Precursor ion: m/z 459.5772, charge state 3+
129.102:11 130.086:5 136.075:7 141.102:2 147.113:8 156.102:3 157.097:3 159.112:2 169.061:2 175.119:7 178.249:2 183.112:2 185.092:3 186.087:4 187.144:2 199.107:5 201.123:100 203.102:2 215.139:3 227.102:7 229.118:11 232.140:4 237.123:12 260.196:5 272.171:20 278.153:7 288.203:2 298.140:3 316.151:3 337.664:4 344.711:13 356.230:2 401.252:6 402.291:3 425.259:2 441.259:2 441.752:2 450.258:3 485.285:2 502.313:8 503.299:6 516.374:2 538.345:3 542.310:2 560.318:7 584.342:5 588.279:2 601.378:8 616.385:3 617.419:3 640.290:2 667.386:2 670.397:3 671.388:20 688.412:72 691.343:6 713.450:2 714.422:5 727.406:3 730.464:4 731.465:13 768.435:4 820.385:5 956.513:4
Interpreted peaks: y1 +R 175.119, y3 +IH 425.259, y4 +I 538.345, y5 +E 667.386, y6 +T 768.435, y8 +ST 956.513, a2 237.123, Y immonium 136.075
Top hit: TYGVSTTEIIHR - 90%
Mods: none
Share of listed intensity explained: 8%
Precursor neutral mass: 1375.710 Da

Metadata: Experimental condition: organism: Saccharomyces cerevisiae. Proteolysis: trypsin. Fragmentation by HCD.